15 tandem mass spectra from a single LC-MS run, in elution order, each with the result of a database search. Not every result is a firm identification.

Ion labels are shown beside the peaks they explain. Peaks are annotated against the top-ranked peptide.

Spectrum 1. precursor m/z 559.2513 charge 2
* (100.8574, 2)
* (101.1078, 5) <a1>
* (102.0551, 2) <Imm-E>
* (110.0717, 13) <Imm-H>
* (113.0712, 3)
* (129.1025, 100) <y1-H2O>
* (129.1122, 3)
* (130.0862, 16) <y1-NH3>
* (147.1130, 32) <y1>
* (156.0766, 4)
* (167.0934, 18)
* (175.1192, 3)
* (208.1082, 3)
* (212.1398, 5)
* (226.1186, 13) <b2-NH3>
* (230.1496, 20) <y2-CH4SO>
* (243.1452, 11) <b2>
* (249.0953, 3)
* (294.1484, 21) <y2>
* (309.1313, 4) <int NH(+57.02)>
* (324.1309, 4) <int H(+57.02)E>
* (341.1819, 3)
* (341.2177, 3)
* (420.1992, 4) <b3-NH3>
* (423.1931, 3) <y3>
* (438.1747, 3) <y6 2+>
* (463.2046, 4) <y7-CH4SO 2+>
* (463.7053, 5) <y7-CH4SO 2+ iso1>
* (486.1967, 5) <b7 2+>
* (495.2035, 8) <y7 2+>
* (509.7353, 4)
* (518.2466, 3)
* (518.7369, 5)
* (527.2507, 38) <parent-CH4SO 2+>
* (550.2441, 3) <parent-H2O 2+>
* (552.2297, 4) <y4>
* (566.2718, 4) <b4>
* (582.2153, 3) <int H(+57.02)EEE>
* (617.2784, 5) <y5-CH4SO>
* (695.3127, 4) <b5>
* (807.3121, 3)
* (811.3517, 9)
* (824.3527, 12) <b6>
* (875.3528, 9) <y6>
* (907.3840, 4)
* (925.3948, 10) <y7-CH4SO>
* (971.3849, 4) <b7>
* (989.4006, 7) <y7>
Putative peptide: KNH(+57.02)EEEM(+15.99)K [moderate, 70%]; or none of these [very low, 30%]
Measured neutral mass: 1116.488 Da

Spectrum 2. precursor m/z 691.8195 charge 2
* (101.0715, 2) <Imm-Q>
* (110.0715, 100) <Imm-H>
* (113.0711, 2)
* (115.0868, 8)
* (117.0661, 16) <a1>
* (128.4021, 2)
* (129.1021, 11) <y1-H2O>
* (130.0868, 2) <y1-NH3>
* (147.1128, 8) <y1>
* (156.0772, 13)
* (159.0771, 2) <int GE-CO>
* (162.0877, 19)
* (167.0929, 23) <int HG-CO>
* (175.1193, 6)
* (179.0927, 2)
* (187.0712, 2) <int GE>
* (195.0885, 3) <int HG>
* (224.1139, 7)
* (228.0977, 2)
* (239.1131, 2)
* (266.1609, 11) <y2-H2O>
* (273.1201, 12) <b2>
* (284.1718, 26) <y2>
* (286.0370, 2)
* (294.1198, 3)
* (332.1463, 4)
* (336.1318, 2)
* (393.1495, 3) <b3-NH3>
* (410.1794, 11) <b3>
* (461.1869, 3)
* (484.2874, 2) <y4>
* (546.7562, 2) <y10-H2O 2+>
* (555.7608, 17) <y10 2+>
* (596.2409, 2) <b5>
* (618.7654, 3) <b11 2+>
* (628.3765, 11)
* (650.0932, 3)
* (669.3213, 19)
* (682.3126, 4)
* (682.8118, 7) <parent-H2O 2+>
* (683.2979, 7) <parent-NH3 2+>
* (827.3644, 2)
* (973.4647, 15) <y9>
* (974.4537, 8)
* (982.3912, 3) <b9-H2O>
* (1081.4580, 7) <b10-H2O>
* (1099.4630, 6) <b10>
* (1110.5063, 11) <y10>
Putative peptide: (+57.02)-SQHGESESTVHK [low, 55%]; or none of these [low, 45%]
Measured neutral mass: 1381.624 Da

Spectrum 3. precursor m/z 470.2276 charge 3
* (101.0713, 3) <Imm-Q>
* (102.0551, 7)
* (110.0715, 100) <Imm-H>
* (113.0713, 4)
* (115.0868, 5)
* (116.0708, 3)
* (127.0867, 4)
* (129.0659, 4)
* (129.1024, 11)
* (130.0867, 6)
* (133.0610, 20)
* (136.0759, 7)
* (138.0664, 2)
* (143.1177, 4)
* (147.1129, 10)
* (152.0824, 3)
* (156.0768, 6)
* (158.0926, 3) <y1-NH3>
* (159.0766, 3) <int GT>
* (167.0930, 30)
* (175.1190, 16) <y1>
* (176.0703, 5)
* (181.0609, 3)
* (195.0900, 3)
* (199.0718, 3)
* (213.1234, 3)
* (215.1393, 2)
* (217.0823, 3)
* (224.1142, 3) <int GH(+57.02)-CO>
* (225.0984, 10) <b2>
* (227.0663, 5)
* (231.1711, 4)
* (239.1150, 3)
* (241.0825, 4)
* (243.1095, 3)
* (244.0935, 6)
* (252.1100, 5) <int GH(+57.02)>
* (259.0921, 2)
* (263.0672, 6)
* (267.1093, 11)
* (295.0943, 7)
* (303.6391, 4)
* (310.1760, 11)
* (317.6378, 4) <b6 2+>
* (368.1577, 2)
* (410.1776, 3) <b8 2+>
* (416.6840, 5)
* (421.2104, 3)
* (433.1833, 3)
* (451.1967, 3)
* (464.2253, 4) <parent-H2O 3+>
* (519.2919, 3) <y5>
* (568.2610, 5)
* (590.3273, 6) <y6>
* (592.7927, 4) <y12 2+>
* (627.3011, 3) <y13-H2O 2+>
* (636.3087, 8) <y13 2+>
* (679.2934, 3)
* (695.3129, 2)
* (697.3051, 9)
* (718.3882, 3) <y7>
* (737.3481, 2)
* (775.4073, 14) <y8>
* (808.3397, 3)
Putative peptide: HSGTGH(+57.02)GQASSAVR [moderate, 70%]; or none of these [very low, 30%]
Measured neutral mass: 1407.661 Da

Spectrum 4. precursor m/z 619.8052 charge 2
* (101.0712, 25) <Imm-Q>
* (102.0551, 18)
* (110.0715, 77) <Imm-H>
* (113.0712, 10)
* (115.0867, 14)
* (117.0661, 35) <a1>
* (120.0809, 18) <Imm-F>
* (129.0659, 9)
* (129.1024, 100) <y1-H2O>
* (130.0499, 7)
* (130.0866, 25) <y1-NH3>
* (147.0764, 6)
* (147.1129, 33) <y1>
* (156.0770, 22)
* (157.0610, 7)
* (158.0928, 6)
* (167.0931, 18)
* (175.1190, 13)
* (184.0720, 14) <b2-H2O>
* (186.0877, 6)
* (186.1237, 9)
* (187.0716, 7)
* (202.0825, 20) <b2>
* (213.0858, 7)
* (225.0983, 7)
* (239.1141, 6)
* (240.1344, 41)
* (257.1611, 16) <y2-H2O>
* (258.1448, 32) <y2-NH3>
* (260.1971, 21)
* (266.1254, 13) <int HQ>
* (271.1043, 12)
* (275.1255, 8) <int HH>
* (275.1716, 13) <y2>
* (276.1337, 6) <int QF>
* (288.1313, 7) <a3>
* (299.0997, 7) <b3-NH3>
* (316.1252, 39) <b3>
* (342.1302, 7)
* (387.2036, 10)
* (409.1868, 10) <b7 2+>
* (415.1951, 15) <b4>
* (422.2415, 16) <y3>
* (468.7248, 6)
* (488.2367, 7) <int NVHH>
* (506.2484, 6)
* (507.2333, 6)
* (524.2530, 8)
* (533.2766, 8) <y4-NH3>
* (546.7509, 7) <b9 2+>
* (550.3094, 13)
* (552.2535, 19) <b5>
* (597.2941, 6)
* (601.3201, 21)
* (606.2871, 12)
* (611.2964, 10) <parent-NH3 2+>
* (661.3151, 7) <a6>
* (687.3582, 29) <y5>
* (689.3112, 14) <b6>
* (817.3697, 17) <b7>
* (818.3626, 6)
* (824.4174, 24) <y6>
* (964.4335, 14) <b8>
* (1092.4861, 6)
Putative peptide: (+57.02)-SGNVHHQFQK [moderate, 75%]; or none of these [very low, 25%]
Measured neutral mass: 1237.596 Da

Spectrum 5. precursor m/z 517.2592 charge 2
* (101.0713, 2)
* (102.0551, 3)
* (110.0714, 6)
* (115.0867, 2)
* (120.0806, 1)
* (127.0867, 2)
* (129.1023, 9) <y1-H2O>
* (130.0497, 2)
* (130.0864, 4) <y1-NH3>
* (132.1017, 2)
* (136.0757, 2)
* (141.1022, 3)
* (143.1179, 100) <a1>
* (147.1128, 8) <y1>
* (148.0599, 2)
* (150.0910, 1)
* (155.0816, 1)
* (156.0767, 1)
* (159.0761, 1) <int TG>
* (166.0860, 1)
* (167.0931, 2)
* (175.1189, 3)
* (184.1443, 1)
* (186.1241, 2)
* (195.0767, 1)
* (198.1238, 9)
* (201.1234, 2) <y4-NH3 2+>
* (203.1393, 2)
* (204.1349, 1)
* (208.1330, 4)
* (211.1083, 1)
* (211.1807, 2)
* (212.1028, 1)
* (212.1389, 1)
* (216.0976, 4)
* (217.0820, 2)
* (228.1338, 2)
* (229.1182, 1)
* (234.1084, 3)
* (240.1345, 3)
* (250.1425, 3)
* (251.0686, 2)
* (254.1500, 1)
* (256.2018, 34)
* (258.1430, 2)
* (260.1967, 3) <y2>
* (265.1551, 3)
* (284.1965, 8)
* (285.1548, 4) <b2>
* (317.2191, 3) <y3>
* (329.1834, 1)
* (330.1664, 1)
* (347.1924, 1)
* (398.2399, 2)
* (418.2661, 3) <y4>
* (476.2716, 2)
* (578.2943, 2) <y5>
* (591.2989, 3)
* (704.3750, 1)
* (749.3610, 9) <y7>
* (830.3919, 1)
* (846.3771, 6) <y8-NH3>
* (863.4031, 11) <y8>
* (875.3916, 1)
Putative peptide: (+57.02)-INGNC(+57.02)TGIK [moderate, 75%]; or none of these [very low, 25%]
Measured neutral mass: 1032.504 Da

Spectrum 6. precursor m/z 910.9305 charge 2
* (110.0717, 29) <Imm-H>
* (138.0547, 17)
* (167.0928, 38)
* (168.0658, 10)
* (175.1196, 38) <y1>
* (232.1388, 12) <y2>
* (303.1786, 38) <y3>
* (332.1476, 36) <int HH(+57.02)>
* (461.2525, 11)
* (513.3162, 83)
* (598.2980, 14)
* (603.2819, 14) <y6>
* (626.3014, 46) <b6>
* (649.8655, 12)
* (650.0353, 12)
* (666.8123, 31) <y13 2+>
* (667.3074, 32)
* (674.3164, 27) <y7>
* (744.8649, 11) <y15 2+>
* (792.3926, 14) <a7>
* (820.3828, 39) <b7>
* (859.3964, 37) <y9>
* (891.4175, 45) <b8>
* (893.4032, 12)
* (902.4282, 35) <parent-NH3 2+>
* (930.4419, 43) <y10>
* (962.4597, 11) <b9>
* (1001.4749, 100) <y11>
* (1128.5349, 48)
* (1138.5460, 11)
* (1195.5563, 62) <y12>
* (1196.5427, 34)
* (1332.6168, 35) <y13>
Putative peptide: FGQGVHH(+57.02)AAGQAGNEAGR [moderate, 75%]; or none of these [very low, 25%]
Measured neutral mass: 1819.846 Da

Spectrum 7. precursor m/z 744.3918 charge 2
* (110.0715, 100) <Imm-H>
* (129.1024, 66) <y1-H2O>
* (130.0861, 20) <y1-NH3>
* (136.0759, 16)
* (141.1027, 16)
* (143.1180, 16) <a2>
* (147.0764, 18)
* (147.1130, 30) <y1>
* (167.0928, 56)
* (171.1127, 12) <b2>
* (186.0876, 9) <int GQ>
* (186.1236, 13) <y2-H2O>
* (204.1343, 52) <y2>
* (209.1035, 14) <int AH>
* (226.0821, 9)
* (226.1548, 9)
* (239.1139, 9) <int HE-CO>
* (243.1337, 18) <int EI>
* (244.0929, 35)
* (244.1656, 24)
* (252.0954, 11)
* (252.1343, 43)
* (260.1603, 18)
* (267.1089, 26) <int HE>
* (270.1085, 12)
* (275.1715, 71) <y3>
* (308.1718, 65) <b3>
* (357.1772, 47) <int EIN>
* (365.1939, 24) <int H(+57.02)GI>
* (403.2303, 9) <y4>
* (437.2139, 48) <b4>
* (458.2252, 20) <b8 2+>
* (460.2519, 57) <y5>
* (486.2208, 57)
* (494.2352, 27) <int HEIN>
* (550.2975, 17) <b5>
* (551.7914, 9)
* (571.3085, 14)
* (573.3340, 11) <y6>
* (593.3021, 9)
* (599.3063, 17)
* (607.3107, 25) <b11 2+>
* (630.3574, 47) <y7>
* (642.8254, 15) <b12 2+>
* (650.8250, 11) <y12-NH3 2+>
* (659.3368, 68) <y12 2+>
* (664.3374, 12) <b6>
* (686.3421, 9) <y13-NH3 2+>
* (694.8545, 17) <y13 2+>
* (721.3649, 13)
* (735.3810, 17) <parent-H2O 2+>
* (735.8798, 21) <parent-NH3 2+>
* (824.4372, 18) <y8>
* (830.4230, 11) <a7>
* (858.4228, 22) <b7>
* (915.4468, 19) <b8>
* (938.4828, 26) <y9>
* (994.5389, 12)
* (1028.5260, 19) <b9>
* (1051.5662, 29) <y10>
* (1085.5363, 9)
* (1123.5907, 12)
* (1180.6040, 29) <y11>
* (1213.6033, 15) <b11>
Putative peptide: VAHEINH(+57.02)GIGQAGK [moderate, 75%]; or none of these [very low, 25%]
Measured neutral mass: 1486.769 Da

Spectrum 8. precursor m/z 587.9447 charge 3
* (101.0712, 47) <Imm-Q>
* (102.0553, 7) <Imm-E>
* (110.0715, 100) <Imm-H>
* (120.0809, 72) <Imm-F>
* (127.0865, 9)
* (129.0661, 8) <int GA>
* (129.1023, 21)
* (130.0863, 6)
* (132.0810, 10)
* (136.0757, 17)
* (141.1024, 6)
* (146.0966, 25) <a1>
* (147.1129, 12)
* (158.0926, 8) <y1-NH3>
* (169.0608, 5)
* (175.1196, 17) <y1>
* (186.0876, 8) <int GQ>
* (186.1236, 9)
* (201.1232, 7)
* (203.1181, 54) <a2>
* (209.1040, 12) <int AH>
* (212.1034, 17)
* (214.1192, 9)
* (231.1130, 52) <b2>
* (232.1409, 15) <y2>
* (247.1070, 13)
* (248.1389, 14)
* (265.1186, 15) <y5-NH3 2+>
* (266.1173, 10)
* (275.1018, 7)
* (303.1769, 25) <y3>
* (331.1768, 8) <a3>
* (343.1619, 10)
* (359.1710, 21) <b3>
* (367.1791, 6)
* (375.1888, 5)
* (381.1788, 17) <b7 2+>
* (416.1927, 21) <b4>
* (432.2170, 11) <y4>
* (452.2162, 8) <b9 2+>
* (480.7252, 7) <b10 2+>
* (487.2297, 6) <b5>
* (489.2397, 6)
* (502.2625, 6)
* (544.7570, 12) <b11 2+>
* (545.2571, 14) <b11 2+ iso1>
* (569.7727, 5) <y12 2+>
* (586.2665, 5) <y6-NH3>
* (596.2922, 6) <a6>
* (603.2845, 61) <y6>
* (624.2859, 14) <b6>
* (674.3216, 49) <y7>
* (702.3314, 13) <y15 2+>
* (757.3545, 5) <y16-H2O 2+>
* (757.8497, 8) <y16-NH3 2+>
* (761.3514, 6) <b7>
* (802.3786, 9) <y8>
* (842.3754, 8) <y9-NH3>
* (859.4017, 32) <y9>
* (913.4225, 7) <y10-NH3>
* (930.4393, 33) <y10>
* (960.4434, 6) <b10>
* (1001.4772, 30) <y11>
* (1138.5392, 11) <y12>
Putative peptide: (+26.02)-FGQGAHHAAGQAGNEAGR [high, 90%]
Modifications: an acetaldehyde adduct on the N-terminus
Intensity explained: 81%
Backbone bonds with an ion: 15 of 17
Source protein: Suprabasin (SBSN, Q6UWP8)
Measured neutral mass: 1760.812 Da

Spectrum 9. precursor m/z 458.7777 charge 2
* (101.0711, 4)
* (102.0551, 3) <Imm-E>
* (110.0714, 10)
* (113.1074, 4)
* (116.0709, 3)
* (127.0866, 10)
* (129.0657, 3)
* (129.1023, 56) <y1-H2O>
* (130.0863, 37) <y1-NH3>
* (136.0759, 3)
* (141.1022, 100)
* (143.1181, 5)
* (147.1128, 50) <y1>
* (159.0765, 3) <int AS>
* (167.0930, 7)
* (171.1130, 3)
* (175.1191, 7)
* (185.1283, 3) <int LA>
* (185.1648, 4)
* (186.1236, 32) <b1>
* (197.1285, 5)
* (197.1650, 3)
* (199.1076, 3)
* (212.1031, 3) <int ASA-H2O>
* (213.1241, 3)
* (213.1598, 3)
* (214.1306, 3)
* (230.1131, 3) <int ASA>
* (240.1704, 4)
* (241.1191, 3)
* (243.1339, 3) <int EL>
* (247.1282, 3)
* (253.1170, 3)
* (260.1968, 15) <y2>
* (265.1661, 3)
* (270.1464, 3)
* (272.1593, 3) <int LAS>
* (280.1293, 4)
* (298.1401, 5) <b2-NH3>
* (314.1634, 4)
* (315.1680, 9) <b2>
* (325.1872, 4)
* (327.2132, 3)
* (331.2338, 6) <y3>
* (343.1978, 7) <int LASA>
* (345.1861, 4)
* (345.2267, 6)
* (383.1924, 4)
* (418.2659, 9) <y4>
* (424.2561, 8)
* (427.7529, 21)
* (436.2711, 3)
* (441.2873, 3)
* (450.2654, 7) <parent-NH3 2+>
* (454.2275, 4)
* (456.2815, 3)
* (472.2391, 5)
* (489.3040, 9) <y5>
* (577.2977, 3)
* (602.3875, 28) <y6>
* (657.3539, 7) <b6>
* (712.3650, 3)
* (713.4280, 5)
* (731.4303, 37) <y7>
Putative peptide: (+57.02)-KELASALK [high, 85%]; or none of these [very low, 15%]
Modifications: carbamidomethylation on the N-terminus
Intensity explained: 54%
Backbone bonds with an ion: 7 of 7
Measured neutral mass: 915.541 Da

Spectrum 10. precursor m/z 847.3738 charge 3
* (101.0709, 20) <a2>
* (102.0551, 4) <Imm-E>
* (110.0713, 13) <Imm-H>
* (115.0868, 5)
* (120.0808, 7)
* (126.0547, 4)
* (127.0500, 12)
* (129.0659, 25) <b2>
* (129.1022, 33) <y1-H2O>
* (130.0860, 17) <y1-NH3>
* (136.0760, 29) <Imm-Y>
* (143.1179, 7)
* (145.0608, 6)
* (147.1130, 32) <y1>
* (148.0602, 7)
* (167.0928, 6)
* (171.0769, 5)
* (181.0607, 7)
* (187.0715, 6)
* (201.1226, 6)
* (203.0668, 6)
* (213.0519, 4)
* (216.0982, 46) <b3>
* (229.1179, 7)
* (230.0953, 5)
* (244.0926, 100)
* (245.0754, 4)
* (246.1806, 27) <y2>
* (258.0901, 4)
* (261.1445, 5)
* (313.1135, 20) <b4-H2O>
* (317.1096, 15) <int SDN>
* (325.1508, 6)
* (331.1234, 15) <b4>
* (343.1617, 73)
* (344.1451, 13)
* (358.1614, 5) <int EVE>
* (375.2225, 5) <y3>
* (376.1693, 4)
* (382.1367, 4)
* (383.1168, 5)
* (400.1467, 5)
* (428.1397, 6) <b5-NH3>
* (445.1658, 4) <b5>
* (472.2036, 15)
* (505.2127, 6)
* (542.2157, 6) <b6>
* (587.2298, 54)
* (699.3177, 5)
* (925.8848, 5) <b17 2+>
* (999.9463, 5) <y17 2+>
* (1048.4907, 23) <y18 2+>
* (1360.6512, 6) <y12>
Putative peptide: GASDNPC(+57.02)SEVYHGPH(+57.02)ANSEVEVK [very low, 20%]; or GASDNPC(+57.02)SEVYH(+57.02)GPHANSEVEVK [very low, 15%]; or none of these [moderate, 65%]
Too few site-determining ions to place the modification firmly.
Measured neutral mass: 2539.100 Da

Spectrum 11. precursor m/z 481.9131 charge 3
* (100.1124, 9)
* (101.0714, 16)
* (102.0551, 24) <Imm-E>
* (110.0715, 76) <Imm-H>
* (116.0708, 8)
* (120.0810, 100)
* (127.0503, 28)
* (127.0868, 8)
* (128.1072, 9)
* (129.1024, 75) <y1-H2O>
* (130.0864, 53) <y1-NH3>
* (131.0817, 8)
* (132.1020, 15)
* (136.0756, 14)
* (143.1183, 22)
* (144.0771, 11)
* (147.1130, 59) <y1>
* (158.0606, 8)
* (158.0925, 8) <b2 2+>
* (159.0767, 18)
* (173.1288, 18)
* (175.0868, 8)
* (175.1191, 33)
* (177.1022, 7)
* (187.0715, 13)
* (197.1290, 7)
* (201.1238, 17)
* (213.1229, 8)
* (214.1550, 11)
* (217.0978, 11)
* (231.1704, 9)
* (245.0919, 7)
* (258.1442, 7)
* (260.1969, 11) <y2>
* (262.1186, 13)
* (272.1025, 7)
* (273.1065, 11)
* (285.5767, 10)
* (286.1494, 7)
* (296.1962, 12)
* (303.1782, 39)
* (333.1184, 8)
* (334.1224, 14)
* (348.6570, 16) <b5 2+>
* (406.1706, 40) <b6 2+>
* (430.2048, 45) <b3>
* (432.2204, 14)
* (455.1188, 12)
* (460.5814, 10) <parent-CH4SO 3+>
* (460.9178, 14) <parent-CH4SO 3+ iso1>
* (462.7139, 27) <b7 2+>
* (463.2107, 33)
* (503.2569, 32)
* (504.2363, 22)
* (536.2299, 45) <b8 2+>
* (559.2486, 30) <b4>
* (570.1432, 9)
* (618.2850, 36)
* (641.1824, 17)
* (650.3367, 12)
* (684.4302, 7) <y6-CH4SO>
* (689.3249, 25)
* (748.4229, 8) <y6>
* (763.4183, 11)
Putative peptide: (+57.02)-RTDEHDLM(+15.99)LLK [moderate, 65%]; or none of these [very low, 35%]
Measured neutral mass: 1442.717 Da

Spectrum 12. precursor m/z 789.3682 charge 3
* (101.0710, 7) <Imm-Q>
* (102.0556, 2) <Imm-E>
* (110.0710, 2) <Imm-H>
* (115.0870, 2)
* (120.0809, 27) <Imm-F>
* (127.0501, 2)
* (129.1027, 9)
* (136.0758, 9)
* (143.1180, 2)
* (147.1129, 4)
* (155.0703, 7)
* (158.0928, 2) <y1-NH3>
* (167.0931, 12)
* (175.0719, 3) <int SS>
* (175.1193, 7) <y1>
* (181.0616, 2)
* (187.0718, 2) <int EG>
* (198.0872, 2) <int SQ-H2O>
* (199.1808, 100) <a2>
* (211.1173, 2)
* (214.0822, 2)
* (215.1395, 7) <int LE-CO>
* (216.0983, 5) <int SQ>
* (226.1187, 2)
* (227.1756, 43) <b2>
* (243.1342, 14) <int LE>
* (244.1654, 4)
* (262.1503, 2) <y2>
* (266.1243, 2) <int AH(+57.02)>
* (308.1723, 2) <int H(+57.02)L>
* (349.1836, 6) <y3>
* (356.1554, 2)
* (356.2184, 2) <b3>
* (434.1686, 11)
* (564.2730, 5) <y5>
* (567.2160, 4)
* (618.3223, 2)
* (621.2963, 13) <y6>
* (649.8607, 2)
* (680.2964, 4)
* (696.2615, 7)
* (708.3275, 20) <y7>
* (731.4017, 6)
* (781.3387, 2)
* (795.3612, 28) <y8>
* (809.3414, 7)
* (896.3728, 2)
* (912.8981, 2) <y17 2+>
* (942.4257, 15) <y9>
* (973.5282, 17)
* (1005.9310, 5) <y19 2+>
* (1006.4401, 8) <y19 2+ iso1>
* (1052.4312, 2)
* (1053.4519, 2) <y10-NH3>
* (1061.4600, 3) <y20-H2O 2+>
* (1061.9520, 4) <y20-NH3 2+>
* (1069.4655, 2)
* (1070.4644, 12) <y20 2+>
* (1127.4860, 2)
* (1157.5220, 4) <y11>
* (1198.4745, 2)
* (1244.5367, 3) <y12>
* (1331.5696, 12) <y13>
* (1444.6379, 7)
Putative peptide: LLEGEDAH(+57.02)LSSSQFSSGSQSSR [low, 60%]; or LLEGED(+57.02)AHLSSSQFSSGSQSSR [very low, 5%]; or none of these [very low, 35%]
Too few site-determining ions to place the modification firmly.
Measured neutral mass: 2365.083 Da

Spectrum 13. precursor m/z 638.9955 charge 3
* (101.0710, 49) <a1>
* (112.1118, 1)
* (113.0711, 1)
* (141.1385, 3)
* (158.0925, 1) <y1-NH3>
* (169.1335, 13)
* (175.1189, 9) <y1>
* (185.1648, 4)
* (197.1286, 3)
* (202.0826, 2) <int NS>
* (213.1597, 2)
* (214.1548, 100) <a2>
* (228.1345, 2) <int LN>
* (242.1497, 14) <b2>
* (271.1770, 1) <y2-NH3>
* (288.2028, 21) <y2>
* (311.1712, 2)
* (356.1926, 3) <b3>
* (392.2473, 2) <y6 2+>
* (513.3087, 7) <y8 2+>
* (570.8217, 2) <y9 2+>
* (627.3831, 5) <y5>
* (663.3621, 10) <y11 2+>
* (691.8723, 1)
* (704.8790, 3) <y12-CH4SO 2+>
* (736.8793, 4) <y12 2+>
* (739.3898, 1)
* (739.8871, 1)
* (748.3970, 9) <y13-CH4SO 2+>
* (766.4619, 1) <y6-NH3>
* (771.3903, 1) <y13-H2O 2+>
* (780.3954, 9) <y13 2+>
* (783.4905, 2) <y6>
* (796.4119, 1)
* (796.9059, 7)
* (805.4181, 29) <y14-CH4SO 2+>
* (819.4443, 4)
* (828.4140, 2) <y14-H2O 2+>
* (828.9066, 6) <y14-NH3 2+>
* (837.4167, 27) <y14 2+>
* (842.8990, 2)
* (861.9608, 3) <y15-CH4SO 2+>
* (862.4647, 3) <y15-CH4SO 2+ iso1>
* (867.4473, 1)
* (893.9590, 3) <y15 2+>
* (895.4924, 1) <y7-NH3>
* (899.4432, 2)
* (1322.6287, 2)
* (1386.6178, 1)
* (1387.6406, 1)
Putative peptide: (+57.02)-ALNSM(+15.99)GQDLERPLELR [high, 85%]; or none of these [very low, 15%]
Modifications: carbamidomethylation on the N-terminus and oxidation on M5
Intensity explained: 86%
Backbone bonds with an ion: 11 of 15
Source protein: Desmoglein-1 (DSG1, Q02413)
Measured neutral mass: 1913.965 Da

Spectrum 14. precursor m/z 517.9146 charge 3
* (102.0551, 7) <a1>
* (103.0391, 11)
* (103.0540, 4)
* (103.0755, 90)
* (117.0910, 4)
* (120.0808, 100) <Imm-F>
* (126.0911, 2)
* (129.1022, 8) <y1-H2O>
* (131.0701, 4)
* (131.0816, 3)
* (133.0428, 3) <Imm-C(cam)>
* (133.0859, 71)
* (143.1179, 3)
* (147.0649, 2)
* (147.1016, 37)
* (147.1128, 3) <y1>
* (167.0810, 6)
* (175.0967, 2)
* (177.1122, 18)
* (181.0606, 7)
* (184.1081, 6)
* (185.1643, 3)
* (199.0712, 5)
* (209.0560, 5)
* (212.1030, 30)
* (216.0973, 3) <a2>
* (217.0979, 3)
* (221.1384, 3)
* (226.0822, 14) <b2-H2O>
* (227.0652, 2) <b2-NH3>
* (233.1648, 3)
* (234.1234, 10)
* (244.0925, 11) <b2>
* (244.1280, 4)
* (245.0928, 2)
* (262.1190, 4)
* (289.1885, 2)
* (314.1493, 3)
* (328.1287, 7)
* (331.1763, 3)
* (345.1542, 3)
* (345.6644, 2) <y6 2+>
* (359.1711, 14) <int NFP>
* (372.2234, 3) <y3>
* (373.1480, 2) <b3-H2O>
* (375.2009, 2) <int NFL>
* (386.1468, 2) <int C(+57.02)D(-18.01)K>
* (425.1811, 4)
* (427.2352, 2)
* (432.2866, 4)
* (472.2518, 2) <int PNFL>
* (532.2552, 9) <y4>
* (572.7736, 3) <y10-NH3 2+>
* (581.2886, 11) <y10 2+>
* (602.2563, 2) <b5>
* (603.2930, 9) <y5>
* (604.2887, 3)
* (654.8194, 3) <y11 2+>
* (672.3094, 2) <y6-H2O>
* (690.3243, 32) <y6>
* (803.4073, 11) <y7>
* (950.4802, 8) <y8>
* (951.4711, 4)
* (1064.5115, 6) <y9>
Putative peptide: ENFPNFLSAC(+57.02)D(-18.01)KK [high, 90%]
Modifications: carbamidomethylation on C10 and dehydration on D11
Intensity explained: 42%
Backbone bonds with an ion: 10 of 12
Measured neutral mass: 1550.722 Da

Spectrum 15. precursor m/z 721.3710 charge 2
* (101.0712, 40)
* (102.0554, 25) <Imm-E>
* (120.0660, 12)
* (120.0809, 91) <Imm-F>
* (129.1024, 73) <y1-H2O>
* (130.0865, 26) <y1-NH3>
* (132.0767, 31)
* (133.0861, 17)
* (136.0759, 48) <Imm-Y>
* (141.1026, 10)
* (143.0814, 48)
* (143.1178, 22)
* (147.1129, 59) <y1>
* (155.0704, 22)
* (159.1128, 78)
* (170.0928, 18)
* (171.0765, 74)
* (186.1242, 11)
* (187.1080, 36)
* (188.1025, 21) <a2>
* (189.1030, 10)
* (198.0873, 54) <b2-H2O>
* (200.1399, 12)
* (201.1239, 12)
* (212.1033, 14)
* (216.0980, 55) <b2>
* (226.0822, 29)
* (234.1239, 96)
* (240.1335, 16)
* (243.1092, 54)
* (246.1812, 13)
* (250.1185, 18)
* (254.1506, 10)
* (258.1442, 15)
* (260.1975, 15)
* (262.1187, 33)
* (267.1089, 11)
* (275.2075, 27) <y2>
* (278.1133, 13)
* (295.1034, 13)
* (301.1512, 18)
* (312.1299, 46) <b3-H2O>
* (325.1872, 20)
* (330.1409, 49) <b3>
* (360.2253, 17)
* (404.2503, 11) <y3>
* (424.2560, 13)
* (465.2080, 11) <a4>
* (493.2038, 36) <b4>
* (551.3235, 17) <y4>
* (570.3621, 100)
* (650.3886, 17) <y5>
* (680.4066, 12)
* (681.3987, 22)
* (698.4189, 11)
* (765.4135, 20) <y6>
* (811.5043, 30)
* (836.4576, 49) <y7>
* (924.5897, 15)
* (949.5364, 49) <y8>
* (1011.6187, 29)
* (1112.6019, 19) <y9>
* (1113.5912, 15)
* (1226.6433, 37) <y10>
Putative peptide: (+57.02)-GTNYLADVFEKK [moderate, 75%]; or none of these [very low, 25%]
Measured neutral mass: 1440.727 Da

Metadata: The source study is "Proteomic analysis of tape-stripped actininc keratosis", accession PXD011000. Sample organism: Homo sapiens. The study evaluates tape stripping of the stratum corneum as a non-invasive way to profile the skin proteome in actinic keratosis. Tape strips from lesional and normal skin of five patients were analysed by label-free LC-MS/MS, each in two technical replicate injections. Experimental condition: material: skin stratum corneum (tape strip); clinical group: normal skin. Peptides were generated by digestion with trypsin. Fragmentation: HCD; instrument: Q Exactive.